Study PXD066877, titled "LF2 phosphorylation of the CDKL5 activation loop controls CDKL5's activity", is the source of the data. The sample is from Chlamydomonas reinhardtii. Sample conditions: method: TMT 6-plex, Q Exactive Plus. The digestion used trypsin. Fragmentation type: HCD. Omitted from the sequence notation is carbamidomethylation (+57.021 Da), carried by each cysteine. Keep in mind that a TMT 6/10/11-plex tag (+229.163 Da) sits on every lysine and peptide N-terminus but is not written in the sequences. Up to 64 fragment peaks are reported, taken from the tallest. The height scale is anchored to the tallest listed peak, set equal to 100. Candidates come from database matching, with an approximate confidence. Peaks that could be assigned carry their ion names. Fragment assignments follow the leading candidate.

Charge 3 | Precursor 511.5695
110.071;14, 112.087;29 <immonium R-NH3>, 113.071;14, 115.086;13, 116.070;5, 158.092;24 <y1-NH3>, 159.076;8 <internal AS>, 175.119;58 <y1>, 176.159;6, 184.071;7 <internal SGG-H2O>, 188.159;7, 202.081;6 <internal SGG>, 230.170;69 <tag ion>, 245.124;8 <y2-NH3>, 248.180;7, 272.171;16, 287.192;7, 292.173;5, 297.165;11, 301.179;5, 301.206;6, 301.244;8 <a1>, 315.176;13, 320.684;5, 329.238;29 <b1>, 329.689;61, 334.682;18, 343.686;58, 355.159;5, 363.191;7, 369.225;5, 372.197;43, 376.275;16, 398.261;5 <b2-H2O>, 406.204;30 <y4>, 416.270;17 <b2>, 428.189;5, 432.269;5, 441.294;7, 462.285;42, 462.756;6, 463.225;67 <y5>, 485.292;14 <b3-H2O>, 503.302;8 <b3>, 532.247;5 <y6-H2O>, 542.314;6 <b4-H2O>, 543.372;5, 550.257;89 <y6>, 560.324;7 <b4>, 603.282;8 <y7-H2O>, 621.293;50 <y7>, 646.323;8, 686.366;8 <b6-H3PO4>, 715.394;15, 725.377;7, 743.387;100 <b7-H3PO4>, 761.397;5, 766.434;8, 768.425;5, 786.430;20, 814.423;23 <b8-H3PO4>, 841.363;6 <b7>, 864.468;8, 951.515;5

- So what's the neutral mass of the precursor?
  The value is 1531.687 Da, the product of (m/z − 1.00728) and 3.

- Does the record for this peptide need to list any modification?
  Yes, report phosphorylation on S5.

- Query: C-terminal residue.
  That is arginine (R).

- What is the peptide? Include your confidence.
  VSSGS[Phospho]GGAASGGSSR - secure, 98%